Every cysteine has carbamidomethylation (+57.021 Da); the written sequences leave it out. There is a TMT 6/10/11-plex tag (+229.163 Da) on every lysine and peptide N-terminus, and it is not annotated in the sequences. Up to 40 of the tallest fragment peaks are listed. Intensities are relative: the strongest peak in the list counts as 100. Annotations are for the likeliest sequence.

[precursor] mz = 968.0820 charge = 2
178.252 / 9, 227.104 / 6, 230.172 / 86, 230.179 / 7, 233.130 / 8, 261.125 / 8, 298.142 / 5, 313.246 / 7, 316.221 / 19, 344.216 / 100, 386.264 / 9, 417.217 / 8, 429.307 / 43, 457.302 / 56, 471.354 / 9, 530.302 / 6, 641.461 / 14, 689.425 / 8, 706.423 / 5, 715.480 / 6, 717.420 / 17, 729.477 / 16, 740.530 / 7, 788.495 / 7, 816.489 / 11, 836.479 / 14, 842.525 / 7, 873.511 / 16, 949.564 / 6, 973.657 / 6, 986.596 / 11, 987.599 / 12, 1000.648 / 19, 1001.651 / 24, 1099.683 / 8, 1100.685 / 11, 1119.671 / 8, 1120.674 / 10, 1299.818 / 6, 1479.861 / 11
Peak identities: y5 (836.479), y6 +L (949.564), y8 +GI (1119.671), b1 +N (344.216), b2 +L (457.302), b4 +PY (717.420), b5 +V (816.489), b6 +G (873.511), b7 +I (986.596), b8 +L (1099.683), a1 (316.221), a2 (429.307), a4 (689.425), a5 (788.495), int PE (227.104), int PY-CO (233.130), int PY (261.125), int PEA (298.142), int PYVG (417.217), int LK (471.354), int PYVGI (530.302), int GILK (641.461), tag ion (230.172), b7 isotope (987.599), b8 isotope (1100.685), y8 isotope (1120.674)
Peptide: NLPYVGILKPEAY
Confidence: confident, 98%
Molecular formula: C87[13C]8H149N17[15N]2O23; Monoisotopic mass: 1934.1283 Da; Precursor mass error: +10.9 ppm; Matched intensity: 79%; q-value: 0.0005; Taxon: Desulfitobacterium hafniense; Specificity: one end was not made by the enzyme; Residues whose order the peaks leave open: P3-Y4, K9-Y13

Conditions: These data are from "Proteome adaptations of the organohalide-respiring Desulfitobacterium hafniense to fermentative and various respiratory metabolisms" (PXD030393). Source species: Desulfitobacterium hafniense DCB-2. Conditions of this sample: strain: DCB-2; material: cells; extract: OFF-Gel peptide fraction; fraction: 07. The digest was prepared with trypsin. Precursors were fragmented using HCD; instrument: Orbitrap Fusion Lumos.